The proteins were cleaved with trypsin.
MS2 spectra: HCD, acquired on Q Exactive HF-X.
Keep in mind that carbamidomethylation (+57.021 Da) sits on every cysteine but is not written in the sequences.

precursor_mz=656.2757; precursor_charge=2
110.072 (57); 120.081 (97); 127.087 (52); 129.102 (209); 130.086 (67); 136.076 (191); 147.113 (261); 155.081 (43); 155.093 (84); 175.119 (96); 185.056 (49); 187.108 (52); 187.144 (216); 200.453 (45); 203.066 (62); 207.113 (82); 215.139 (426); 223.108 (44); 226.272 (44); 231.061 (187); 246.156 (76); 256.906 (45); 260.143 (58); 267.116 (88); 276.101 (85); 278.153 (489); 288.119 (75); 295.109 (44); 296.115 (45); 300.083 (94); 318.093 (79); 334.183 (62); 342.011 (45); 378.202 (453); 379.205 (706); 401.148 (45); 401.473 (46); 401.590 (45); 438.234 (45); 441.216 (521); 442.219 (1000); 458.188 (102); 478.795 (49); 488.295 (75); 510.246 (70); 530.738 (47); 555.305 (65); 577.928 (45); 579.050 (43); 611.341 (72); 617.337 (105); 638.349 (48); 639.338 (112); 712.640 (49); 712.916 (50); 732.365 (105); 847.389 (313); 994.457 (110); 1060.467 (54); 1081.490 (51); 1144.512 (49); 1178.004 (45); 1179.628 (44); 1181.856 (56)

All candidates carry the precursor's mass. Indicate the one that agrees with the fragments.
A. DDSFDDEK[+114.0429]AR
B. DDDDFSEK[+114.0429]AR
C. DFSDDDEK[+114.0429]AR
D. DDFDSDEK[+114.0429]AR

Candidate A.

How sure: 0.99
Annotation: 847.389 -> y6, 231.061 -> b2, 994.457 -> y7, 732.365 -> y5, 617.337 -> y4, 120.081 -> F immonium, 175.119 -> y1, 300.083 -> b3-H2O, 318.093 -> b3, 246.156 -> y2, 488.295 -> y3, 203.066 -> a2, 1081.490 -> y8